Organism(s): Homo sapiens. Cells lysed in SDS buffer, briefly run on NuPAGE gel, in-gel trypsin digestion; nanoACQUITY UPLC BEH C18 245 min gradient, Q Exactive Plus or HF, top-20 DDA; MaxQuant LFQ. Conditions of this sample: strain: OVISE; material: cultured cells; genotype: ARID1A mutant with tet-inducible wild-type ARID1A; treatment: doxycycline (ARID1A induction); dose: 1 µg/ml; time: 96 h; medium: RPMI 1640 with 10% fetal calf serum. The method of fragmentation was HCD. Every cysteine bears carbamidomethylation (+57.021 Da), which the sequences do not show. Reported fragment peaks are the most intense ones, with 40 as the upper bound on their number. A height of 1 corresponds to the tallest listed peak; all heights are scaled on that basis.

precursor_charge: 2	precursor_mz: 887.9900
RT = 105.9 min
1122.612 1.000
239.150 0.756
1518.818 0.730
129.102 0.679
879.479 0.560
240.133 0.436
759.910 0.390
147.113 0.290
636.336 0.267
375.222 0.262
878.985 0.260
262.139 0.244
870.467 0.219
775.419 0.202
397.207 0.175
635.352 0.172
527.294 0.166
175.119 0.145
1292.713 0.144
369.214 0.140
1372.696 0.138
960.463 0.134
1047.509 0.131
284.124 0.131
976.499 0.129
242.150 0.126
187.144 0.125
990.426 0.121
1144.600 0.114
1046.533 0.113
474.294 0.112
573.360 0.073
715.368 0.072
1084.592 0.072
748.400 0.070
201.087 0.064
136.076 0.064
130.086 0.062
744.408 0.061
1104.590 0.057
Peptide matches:
  QKPEGLPHISDVVLDK, probability 0.99
Modified residues: none | Calculated mass: 1773.9625 Da | Protein: Eukaryotic translation initiation factor 4 gamma 1 (EIF4G1, Q04637) | Residues: 628-643 | Species: Homo sapiens | Observed mass: 1773.965 Da
Peak labels: 129.102: y1-H2O | 130.086: y1-NH3 | 147.113: y1 | 239.150: b2-H2O | 240.133: b2-NH3 | 262.139: y2 | 284.124: internal PEG | 375.222: y3 | 397.207: internal PEGL | 474.294: y4 | 573.360: y5 | 635.352: b6-H2O | 636.336: b6-NH3 | 759.910: y14++ | 775.419: y7 | 878.985: prec-H2O++ | 879.479: prec-NH3++ | 1122.612: y10 | 1292.713: y12 | 1518.818: y14